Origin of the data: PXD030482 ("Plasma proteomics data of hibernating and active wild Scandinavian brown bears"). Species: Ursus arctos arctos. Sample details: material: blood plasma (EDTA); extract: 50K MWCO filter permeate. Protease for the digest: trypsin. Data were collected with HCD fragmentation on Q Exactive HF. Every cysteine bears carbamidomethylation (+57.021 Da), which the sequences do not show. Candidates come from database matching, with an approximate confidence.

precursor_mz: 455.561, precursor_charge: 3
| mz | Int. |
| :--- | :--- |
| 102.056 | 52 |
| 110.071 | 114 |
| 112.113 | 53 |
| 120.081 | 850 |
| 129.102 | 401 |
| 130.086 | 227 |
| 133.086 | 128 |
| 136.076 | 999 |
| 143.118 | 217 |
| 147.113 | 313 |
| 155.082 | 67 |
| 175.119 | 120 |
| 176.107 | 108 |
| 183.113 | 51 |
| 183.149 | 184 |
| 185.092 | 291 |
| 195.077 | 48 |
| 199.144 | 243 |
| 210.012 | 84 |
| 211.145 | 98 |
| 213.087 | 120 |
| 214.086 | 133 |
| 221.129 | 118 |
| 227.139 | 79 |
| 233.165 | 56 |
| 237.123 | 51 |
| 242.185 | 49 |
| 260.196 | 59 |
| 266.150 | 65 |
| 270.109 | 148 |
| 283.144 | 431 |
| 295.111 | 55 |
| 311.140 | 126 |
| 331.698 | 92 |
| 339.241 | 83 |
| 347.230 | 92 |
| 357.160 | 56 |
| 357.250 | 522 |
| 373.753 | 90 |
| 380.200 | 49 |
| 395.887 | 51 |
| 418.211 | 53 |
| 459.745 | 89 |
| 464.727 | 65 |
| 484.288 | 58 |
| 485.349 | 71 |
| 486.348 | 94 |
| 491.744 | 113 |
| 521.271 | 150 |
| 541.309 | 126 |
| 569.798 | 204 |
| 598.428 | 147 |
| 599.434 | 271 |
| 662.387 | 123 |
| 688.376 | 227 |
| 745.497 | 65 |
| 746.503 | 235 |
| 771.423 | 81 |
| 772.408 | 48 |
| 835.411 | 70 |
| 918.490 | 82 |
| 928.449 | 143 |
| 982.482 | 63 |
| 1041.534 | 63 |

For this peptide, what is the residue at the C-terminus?
K, that is, lysine.

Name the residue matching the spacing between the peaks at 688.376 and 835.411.
The difference is 147.035, which corresponds to methionine (M) with oxidation, residue mass 147.035.

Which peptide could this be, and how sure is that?
DPGIFM(ox)FGHSLK - 0.99

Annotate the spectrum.
147.11 = y1; 260.20 = y2; 347.23 = y3; 484.29 = y4; 541.31 = y5; 688.38 = y6; 835.41 = y7; 418.21 = y7^2; 982.48 = y8; 491.74 = y8^2; 213.09 = b2; 270.11 = b3; 129.10 = y1-H2O; 130.09 = y1-NH3; 242.19 = y2-H2O; 459.75 = y8-CH4SO^2; 195.08 = b2-H2O; 185.09 = a2; 110.07 = immonium H; 120.08 = immonium F

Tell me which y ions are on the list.
y1, y2, y3, y4, y5, y6, y7 and y8.

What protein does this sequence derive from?
Alpha-1-acid glycoprotein (LOC123788037, A0A452RVJ1, Ursus americanus), residues 124 to 135; the same sequence is also encoded elsewhere (other genes: 1).

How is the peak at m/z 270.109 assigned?
The peak at m/z 270.109 is b3: the first 3 residues (DPG), charge 1+.

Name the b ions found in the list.
b2 and b3.